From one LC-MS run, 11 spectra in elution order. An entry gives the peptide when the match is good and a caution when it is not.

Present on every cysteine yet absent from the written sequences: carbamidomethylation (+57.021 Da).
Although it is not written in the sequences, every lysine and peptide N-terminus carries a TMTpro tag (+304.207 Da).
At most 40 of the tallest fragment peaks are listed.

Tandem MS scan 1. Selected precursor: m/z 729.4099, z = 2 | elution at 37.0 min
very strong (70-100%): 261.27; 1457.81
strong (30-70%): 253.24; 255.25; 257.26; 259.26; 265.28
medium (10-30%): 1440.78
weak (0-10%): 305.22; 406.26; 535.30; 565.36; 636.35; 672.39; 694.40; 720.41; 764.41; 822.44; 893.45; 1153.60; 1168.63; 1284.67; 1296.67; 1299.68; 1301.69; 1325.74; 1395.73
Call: TETQEKN
Match confidence: probable
Monoisotopic mass: 1456.8019 Da
Termini: one end was not made by the enzyme
Assignments: 406.26 = b1, 535.30 = b2, 565.36 = y2, 636.35 = b3, 694.40 = y3, 720.41 = parent-H2O^2, 764.41 = b4, 893.45 = b5, 1325.74 = b6, 1457.81 = parent

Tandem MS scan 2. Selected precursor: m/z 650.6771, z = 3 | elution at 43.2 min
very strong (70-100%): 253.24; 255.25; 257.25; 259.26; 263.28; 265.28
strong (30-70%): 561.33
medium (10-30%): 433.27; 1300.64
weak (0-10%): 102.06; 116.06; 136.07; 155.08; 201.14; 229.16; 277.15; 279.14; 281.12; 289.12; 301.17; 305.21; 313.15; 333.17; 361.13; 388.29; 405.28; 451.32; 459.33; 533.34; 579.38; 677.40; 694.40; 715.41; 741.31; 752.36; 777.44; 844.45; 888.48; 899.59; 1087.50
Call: QQPGESGGQT[Dehydrated]DQK
Match confidence: probable
Monoisotopic mass: 1949.0100 Da
Organism: Cricetulus griseus
Assignments: 102.06 = imm(E), 305.21 = tag ion, 405.28 = a1, 433.27 = b1, 451.32 = y1, 533.34 = a2, 561.33 = b2, 579.38 = y2, 694.40 = y3, 715.41 = b4, 777.44 = y4, 844.45 = b5, 888.48 = y5-NH3

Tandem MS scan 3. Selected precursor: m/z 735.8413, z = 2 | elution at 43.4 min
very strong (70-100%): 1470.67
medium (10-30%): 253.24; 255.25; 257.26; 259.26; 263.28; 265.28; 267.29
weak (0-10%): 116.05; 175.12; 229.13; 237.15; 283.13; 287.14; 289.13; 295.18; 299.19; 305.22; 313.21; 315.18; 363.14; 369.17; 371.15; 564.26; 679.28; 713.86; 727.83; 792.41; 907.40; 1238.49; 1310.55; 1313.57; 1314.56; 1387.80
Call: SGDLDDQTCR
Match confidence: likely
Assignments: 175.12 = y1, 564.26 = y4, 679.28 = y5, 792.41 = b5, 907.40 = y7

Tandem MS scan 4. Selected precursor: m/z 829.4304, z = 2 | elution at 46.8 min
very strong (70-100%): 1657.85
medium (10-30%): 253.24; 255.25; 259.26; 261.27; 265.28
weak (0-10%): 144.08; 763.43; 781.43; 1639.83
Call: GDSPTDSQKD
Match confidence: possible
Assignments: 763.43 = y4-H2O, 781.43 = y4, 1657.85 = parent

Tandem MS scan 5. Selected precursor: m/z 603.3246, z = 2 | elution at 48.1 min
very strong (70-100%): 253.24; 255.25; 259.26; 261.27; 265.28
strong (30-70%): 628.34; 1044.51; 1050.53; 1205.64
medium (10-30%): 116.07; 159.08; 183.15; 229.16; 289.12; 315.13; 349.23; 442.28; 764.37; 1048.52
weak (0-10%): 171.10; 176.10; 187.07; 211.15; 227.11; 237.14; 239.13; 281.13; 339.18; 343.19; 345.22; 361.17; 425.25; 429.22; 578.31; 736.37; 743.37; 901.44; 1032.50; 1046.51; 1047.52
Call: SADGEPLGR
Match confidence: likely
Assignments: 345.22 = y3, 425.25 = y4-NH3, 442.28 = y4, 578.31 = b3, 628.34 = y6, 736.37 = a5, 743.37 = y7, 764.37 = b5, 1205.64 = parent

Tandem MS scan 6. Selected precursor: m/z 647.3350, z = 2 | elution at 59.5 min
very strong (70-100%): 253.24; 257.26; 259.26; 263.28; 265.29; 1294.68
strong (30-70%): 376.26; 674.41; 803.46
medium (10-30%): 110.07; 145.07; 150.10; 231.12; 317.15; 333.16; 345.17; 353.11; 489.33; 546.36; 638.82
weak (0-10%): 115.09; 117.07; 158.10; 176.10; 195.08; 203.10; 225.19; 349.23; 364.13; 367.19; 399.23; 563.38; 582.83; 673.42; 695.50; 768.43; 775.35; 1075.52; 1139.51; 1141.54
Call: ALGQEQEAGS
Match confidence: confident
Monoisotopic mass: 1292.6533 Da
Organism: Cricetulus griseus
Termini: one end was not made by the enzyme
Assignments: 376.26 = b1, 489.33 = b2, 546.36 = b3, 638.82 = parent-NH3^2, 674.41 = b4, 803.46 = b5

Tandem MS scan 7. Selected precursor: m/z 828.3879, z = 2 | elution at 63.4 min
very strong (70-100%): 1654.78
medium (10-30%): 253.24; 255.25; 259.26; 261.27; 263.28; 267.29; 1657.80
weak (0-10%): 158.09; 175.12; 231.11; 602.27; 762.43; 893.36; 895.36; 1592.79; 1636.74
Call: TQLDNCPESMR via the M+1 peak
Match confidence: possible
Other candidates: TQLDN[Deamidated]CPESMR (unlikely)
Assignments, taking the likeliest candidate: 158.09 = y1-NH3, 175.12 = y1, 602.27 = y5-NH3, 762.43 = b4, 893.36 = y7, 1654.78 = parent

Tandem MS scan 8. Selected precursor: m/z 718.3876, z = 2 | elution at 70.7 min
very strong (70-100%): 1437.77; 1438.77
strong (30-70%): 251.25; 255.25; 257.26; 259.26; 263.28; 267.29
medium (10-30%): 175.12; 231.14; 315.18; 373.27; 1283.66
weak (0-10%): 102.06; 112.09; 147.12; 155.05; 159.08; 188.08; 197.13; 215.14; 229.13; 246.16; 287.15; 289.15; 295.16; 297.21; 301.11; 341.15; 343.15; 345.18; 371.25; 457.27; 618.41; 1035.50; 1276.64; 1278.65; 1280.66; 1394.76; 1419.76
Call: ENGEIETIAR
Match confidence: unlikely
Assignments: 102.06 = imm(E), 112.09 = imm(R-NH3), 175.12 = y1, 229.13 = y2-NH3, 246.16 = y2

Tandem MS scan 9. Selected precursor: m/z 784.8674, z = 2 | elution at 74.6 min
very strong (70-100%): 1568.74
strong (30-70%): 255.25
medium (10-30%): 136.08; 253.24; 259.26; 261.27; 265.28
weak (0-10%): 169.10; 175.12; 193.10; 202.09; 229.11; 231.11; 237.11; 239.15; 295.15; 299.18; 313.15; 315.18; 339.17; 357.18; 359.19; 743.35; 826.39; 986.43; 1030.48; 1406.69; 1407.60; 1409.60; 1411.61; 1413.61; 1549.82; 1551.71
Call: YDNEFGYSNR
Match confidence: likely
Assignments: 136.08 = imm(Y), 175.12 = y1, 743.35 = y6, 826.39 = b4, 986.43 = y8, 1030.48 = b6, 1568.74 = parent

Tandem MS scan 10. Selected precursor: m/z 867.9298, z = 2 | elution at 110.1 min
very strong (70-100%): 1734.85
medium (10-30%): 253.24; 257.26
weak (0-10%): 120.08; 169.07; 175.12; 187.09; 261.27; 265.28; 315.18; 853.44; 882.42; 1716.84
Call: FEGEDFSETLTR
Match confidence: possible
Assignments: 120.08 = imm(F), 175.12 = y1, 853.44 = y7, 882.42 = b5, 1734.85 = parent

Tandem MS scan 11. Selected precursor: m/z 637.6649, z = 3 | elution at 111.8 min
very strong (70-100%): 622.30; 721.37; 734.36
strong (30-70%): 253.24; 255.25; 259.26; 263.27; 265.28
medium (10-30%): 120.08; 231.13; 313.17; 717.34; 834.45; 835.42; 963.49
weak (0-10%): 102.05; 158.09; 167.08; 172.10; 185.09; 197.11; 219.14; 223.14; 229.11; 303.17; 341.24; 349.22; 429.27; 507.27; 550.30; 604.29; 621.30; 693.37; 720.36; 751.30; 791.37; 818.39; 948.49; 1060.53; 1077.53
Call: SDDVIELTPSNFNR
Match confidence: probable
Monoisotopic mass: 1909.9706 Da
Organism: Cricetulus griseus
Termini: one end was not made by the enzyme
Assignments: 120.08 = imm(F), 158.09 = y1-NH3, 167.08 = PS-H2O internal, 185.09 = PS internal, 507.27 = b2, 604.29 = b3-H2O, 622.30 = b3, 693.37 = a4, 717.34 = y6-NH3, 721.37 = b4, 734.36 = y6, 818.39 = y7-NH3, 834.45 = b5, 948.49 = y8, 963.49 = b6, 1077.53 = y9

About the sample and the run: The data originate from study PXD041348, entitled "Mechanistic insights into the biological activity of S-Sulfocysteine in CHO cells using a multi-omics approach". The sample was obtained from Cricetulus griseus. The sample: run type: fraction series; strain: CHO-K1 GS; material: cells; extract: tryptic peptides, high pH reversed-phase fraction; fraction: fraction 1. Enzyme used for proteolysis: trypsin. Measured on timsTOF Pro.